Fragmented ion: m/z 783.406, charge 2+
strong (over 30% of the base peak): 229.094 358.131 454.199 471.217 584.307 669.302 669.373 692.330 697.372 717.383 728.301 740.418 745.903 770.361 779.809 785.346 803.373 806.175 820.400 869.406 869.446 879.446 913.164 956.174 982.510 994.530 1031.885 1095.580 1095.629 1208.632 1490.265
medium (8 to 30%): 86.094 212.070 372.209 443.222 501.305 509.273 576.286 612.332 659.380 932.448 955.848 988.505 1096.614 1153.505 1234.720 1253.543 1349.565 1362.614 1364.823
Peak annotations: 86.094 Imm-L/I | 212.070 b2-NH3 | 229.094 b2 | 358.131 b3 | 454.199 b4-NH3 | 471.217 b4 | 509.273 y5 | 584.307 b5 | 669.302 y6 | 669.373 y12²⁺ | 717.383 y13-H2O²⁺ | 770.361 y7 | 869.406 y8 | 982.510 y9 | 1095.580 y10
Assignment: NNEIILVTC(+57.02)GSAFK (confidence 99%)
PTMs: carbamidomethylation on C9
Calculated monoisotopic mass: 1564.7919 Da
Share of listed intensity explained: 38%
Bonds covered: 8 of 13
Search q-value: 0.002
Species: Escherichia coli
Observed mass: 1564.797 Da

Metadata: The material is from Escherichia coli. Conditions of this sample: extract: phosphopeptide enrichment. The peptides come from proteins digested with trypsin. Measurements were performed with TripleTOF 5600 as the instrument.